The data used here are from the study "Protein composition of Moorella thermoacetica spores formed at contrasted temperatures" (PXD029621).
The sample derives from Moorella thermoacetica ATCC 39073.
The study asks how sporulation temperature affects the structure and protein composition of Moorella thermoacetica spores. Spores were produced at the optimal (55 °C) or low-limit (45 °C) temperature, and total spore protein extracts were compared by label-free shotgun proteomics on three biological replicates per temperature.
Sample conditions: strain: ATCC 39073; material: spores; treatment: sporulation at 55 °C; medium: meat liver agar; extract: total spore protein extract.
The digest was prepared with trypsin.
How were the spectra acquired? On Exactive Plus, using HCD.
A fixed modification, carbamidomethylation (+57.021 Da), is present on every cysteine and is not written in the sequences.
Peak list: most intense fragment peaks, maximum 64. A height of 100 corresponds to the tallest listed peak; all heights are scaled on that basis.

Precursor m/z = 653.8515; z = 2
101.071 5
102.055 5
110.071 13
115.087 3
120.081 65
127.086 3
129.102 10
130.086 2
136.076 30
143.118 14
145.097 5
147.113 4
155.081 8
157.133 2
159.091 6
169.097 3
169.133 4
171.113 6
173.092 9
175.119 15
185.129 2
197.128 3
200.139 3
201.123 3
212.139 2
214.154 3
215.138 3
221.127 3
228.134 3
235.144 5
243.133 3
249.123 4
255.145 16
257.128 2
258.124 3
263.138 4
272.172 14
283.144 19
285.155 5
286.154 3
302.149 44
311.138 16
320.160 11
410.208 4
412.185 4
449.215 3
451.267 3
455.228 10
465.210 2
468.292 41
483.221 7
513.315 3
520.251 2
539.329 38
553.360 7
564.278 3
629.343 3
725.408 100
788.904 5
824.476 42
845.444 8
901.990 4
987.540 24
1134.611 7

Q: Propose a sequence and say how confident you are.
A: ATFYVWAPVPR, probability 0.99

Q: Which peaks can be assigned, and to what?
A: 120.081: imm(F) | 136.076: imm(Y) | 145.097: a2 | 155.081: b2-H2O | 159.091: imm(W) | 169.097: AP internal | 169.133: PV-CO internal | 173.092: b2 | 175.119: y1 | 197.128: PV internal | 221.127: TF-CO internal | 235.144: YV-CO internal | 249.123: TF internal | 255.145: y2-NH3 | 258.124: WA internal | 263.138: YV internal | 272.172: y2 | 283.144: FY-CO internal | 286.154: VW internal | 302.149: b3-H2O | 311.138: FY internal | 320.160: b3 | 410.208: FYV internal | 412.185: TFY internal | 449.215: YVW internal | 451.267: y4-NH3 | 455.228: a4 | 465.210: b4-H2O | 468.292: y4 | 483.221: b4 | 520.251: YVWA internal | 539.329: y5 | 564.278: b5-H2O | 725.408: y6 | 824.476: y7 | 987.540: y8 | 1134.611: y9

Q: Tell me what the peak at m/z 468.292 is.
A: mz=468.292; ion=y4; description=the last 4 residues (PVPR), charge 1+

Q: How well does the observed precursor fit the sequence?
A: Error +1.1 ppm vs. calculated m/z 653.8508.